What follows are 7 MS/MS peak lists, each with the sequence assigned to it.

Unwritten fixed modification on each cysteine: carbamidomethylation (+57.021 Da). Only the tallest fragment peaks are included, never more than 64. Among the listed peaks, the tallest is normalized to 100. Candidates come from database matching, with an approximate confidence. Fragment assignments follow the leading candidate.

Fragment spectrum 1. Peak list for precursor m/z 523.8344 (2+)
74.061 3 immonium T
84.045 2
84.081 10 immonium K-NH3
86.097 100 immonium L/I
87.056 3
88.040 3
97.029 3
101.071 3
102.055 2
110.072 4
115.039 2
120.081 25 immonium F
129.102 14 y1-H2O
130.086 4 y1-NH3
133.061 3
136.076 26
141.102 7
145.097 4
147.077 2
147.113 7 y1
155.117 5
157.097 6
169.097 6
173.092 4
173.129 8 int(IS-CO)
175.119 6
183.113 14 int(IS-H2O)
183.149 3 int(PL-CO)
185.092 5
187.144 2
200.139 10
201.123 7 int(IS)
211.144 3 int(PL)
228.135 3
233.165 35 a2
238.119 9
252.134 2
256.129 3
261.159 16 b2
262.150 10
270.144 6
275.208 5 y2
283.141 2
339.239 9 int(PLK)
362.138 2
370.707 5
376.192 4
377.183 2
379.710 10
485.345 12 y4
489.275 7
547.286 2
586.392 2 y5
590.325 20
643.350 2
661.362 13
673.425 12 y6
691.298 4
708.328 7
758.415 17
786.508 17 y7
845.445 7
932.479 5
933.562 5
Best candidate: IFISTPLKK
Est. probability: 0.99
Explained intensity: 54%

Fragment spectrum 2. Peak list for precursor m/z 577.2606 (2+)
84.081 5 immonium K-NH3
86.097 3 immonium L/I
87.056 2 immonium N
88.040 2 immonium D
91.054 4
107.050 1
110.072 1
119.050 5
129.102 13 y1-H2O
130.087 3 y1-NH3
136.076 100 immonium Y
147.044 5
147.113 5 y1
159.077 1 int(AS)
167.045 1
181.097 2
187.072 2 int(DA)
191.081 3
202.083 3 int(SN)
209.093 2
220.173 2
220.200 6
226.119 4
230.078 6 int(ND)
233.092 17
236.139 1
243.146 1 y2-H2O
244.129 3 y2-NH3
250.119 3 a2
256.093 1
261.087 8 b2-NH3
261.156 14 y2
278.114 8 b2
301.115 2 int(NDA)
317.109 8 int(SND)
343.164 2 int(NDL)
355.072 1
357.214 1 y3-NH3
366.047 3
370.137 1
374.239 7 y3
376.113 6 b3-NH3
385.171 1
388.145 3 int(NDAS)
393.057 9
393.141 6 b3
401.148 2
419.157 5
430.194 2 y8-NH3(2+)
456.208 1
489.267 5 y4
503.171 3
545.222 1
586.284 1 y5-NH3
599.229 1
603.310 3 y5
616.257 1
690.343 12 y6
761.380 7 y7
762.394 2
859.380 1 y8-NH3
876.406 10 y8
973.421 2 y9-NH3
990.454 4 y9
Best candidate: YNDASNDLNK
Est. probability: 0.99
Explained intensity: 75%

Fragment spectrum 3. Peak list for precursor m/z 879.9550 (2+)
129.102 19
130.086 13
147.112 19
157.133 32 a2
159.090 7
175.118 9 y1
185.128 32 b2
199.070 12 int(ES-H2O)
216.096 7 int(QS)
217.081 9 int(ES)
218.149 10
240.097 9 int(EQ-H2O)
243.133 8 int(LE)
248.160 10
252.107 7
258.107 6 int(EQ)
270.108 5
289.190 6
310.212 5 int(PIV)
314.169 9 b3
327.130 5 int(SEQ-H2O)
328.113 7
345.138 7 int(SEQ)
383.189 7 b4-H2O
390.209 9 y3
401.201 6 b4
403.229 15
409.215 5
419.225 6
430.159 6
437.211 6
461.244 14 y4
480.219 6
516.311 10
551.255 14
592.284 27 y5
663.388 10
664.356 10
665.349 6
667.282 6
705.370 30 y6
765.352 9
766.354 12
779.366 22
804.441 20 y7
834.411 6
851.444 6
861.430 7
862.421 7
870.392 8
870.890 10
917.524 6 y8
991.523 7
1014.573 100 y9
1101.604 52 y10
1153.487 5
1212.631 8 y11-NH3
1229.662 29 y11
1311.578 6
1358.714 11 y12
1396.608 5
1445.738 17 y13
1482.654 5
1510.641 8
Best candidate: ALESEQSPIVIMATNR
Est. probability: 0.99
Explained intensity: 60%

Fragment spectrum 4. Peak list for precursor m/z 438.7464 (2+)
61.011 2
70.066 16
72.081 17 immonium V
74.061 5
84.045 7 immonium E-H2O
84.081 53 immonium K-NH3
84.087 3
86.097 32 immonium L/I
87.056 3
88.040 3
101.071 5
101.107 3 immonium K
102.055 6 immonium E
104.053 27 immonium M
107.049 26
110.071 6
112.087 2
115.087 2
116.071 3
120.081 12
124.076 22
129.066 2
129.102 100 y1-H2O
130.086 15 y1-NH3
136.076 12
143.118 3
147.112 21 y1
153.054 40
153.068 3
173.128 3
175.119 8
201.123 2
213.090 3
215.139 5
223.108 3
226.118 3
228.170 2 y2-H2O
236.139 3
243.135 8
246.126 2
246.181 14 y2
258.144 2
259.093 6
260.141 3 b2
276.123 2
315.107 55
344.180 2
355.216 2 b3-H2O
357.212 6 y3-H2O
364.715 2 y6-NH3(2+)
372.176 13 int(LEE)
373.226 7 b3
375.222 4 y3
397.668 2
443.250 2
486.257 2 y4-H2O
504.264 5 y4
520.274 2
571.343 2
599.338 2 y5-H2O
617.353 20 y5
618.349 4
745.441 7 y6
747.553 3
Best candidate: MKLEEVK
Est. probability: 0.99
Explained intensity: 56%

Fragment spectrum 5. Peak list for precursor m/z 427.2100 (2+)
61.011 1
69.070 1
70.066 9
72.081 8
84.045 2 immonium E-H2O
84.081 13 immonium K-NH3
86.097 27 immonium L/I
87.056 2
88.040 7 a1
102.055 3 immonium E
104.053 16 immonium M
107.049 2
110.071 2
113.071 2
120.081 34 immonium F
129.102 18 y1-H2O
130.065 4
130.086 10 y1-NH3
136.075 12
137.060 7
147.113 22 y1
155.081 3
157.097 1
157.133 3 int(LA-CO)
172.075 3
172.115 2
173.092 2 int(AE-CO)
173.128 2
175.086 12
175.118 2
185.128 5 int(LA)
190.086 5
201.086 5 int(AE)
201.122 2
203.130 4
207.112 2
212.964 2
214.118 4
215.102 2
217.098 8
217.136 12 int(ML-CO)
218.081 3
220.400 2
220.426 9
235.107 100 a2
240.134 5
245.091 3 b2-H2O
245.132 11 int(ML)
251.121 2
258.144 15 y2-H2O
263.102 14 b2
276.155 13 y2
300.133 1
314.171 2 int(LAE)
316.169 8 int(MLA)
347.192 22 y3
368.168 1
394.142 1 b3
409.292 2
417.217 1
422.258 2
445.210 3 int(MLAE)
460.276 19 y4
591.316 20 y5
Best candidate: DFMLAEK
Est. probability: 0.99
Explained intensity: 76%

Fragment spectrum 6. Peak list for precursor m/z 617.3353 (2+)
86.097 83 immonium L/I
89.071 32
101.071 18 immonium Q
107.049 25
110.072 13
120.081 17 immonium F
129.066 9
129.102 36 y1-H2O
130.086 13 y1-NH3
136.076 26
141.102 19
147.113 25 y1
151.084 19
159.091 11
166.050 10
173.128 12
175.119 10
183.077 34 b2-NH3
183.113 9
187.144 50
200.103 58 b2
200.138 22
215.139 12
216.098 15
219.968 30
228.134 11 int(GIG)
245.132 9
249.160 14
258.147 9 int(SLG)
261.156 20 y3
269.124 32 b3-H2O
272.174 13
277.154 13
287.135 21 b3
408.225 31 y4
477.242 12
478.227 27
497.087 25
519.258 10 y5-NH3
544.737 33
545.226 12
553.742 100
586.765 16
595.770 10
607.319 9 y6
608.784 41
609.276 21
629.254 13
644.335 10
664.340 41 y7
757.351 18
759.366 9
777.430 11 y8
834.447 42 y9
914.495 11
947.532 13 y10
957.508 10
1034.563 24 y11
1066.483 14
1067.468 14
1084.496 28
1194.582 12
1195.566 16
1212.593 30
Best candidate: AQSLGIGAQFGGK
Est. probability: 0.99
Explained intensity: 40%

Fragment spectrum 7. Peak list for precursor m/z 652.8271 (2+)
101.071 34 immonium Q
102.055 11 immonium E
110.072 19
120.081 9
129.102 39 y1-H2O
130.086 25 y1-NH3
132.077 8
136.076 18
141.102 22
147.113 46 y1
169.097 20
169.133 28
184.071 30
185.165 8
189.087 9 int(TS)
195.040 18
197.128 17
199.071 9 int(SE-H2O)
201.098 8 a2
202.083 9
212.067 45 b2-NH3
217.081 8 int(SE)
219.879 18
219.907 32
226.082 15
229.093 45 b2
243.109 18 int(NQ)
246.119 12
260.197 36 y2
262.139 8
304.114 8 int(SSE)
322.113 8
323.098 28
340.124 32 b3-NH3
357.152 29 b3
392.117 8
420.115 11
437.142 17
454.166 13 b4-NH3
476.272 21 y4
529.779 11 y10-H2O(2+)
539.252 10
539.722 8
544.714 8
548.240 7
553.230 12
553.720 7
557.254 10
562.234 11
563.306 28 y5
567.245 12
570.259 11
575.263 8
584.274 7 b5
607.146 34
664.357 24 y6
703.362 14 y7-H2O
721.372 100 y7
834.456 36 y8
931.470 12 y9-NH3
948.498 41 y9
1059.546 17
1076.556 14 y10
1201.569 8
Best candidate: NNQNLGTSSELK
Est. probability: 0.99
Explained intensity: 58%

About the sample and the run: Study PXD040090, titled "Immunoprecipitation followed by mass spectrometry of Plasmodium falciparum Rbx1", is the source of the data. Organism: Plasmodium falciparum 3D7. Parasite lysates (NP-40) immunoprecipitated with Myc-Trap beads; eluates stacked on SDS-PAGE, in-gel trypsin digestion; LC-MS/MS on Q Exactive HF with HCD fragmentation. Recorded for this sample: genotype: episomal PfRbx1-myc expression; treatment: Myc-Trap immunoprecipitation; extract: anti-Myc immunoprecipitate eluate. The protein sample was treated with trypsin for digestion. The measurements used Q Exactive HF as the mass spectrometer and HCD for fragmentation.